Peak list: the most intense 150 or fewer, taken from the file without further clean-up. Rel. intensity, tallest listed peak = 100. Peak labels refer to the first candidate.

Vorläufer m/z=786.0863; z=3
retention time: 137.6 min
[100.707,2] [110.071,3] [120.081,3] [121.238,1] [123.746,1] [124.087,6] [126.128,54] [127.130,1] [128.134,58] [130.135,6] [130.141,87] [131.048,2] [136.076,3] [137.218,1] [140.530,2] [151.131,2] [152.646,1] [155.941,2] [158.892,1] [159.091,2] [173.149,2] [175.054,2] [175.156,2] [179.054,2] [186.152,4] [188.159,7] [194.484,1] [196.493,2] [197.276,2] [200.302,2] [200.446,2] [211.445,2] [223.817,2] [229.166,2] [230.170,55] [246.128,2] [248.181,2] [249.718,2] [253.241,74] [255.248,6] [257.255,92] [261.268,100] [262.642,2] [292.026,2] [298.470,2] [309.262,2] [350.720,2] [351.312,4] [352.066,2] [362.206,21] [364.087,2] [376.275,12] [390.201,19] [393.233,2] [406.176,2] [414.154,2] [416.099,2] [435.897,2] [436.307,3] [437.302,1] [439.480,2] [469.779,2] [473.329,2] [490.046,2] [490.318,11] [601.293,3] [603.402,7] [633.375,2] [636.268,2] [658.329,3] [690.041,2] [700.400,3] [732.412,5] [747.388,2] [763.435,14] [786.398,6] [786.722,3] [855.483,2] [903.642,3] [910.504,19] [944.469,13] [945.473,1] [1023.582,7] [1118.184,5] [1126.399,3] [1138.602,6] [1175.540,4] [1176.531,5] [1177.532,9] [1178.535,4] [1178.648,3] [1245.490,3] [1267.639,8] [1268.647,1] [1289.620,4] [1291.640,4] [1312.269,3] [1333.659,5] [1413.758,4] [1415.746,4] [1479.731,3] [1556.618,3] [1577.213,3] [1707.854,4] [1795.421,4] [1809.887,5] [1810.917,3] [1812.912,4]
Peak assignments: y1 +K[+229.1629] at 376.28; y2 +N at 490.32; y3 +L at 603.40; y4 +C[+57.0215] at 763.44; y5 +F at 910.50; y6 +I at 1023.58; y7 +D at 1138.60; y8 +E at 1267.64; b1 +[+229.1629]-C[+57.0215] at 390.20; b3 +PN at 601.29; b7 at 1333.66; b7-H2O^2+ at 658.33; a1 at 362.21; int. PNMK[+229.1629] at 700.40; int. PNMK[+229.1629]ED at 944.47; imm F at 120.08; tag ion at 230.17; tag reporter at 126.13; tag reporter at 127.13; tag reporter at 128.13; tag reporter at 130.14; tag reporter at 130.14; int. PNMK[+229.1629]ED iso1 at 945.47; y8 iso1 at 1268.65
Candidate peptides:
1) [+229.1629]-C[+57.0215]PNMK[+229.1629]EDIFC[+57.0215]LNK[+229.1629] | very strong
Mods: a TMT 6/10/11-plex tag on the N-terminus, carbamidomethylation on C1, a TMT 6/10/11-plex tag on K5, carbamidomethylation on C10 and a TMT 6/10/11-plex tag on K13 | Elemental formula: C94[13C]12H173N22[15N]3O28S3 | Calculated monoisotopic mass: 2355.2358 Da | Mass error: +0.6 ppm | Explained intensity: 46% | Cleavages seen: 10 of 12 | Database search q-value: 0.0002 | Source protein: SCO-spondin (MGAL_10B040589, A0A8B6DPQ0) | Protein's organism: Mytilus galloprovincialis | Precursor neutral mass: 2355.237 Da

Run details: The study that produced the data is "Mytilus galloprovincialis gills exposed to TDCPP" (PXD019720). Source species: Mytilus galloprovincialis. Sample details: run type: fraction series; material: gills; mixed conditions: control, solvent control (acetone) and TDCPP 10 µg/L at 7 and 28 days; extract: high pH reversed-phase peptide fraction; fraction: fraction 7. Proteins were digested with trypsin. MS used: LTQ Orbitrap Elite.